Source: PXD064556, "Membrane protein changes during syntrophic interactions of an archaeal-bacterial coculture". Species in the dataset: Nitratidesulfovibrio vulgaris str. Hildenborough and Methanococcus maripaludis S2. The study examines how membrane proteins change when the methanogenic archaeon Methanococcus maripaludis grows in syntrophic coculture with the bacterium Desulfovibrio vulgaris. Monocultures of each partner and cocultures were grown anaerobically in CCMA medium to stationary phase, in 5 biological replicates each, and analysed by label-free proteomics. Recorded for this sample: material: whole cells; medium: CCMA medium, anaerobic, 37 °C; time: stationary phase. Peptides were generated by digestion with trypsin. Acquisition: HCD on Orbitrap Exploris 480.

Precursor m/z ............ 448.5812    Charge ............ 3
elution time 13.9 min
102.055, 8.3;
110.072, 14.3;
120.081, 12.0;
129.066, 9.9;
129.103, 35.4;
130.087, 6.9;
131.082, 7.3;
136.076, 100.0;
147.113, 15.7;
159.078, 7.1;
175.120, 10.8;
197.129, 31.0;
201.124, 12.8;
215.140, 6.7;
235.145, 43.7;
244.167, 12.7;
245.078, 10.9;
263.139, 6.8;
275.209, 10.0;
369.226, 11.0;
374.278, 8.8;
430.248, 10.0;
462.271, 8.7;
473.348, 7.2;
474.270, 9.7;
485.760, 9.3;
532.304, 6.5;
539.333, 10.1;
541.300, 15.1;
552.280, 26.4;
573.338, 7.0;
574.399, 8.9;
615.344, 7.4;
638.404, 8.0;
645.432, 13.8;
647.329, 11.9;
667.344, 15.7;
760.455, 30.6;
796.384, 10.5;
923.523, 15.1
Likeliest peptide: YVGTYDATVVKK (secure, 99%)
Mods: none | Mass error: +6.3 ppm | Bond coverage: 9 of 11 | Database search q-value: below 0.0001
Peak identities:
* 147.113 = y1
* 275.209 = y2
* 374.278 = y3
* 473.348 = y4
* 574.399 = y5
* 645.432 = y6
* 760.455 = y7
* 923.523 = y8
* 462.271 = y8^2
* 541.300 = y10^2
* 263.139 = b2
* 129.103 = y1-18
* 130.087 = y1-17
* 235.145 = a2
* 131.082 = int. GT-28
* 159.078 = int. GT
* 201.124 = int. TV
* 136.076 = imm. Y